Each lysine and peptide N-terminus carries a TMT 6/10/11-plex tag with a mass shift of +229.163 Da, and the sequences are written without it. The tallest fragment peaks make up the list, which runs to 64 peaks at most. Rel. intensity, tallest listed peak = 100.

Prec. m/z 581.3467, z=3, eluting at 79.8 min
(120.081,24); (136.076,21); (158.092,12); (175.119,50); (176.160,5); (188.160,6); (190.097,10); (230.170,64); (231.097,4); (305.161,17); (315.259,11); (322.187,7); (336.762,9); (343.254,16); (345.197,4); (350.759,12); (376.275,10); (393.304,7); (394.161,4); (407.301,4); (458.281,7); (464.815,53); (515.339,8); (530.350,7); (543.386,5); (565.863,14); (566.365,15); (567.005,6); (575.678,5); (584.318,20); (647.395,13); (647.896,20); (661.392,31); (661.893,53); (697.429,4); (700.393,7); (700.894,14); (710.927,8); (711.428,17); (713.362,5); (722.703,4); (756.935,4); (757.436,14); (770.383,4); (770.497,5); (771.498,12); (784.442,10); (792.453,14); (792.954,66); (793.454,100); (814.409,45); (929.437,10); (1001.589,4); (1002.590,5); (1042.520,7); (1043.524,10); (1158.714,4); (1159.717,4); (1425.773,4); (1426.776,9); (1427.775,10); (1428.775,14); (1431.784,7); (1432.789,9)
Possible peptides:
1) LKIDTEYVFR: very strong
PTMs: only the fixed ones
Theoretical neutral mass: 1741.0180 Da
Error: +0.2 ppm
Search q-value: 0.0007
Protein's organism: Drosophila melanogaster
Residues whose order the peaks leave open: none
Interpreted peaks:
* 120.08 = immonium F
* 136.08 = immonium Y
* 158.09 = y_1-NH3
* 175.12 = y_1
* 230.17 = cleaved tag
* 305.16 = y_2-NH3
* 315.26 = a_1
* 322.19 = y_2
* 343.25 = b_1
* 350.76 = b_2++
* 394.16 = int(TEY)
* 407.30 = b_3++
* 464.82 = b_4++
* 515.34 = b_5++
* 584.32 = y_4
* 661.39 = b_7++
* 700.39 = y_9++
* 710.93 = b_8++
* 713.36 = y_5
* 814.41 = y_6
* 929.44 = y_7
* 1042.52 = y_8
* 1158.71 = b_6
* 1159.72 = b_6 isotope

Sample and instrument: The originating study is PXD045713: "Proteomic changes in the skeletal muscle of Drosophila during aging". Sample species: Drosophila melanogaster. Experimental condition: run type: fraction series; strain: w1118; material: thorax (skeletal muscle), male; mixed conditions: age 1 week and 8 weeks; fraction: 7. The proteins were cleaved with trypsin. Run on Orbitrap Fusion, fragmented with HCD.